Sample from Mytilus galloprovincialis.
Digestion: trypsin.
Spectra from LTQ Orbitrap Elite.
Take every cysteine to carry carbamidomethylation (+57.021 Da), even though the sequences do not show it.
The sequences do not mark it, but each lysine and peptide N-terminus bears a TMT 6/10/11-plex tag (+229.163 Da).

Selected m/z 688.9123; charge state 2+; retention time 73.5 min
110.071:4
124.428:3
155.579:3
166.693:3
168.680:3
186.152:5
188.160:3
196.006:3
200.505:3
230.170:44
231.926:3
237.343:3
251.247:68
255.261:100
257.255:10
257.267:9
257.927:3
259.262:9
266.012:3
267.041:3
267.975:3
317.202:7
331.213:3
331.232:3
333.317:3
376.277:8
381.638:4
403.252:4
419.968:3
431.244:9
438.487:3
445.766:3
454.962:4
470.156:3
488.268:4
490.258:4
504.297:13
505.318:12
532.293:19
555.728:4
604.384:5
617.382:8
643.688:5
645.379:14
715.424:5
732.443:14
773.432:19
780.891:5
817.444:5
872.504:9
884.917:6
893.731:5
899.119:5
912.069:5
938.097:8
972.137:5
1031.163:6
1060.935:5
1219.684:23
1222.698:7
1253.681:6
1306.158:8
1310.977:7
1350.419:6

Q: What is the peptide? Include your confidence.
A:
1) SNTIQVEK (99%)

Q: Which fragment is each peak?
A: 376.277 = y1 +K, 505.318 = y2 +E, 604.384 = y3 +V, 732.443 = y4 +Q, 317.202 = b1 +S, 431.244 = b2 +N, 532.293 = b3 +T, 645.379 = b4 +I, 773.432 = b5 +Q, 872.504 = b6 +V, 715.424 = y4-NH3, 403.252 = a2, 504.297 = a3, 617.382 = a4, 230.170 = intact tag

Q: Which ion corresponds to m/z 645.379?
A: The ion b4 gives the peak at m/z 645.379; it corresponds to the first 4 residues (SNTI), charge 1+.

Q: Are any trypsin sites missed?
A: No missed sites.

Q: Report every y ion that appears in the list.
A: y1, y2, y3 and y4.

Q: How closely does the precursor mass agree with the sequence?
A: The calculated m/z is 688.9111, so the error is +1.7 ppm.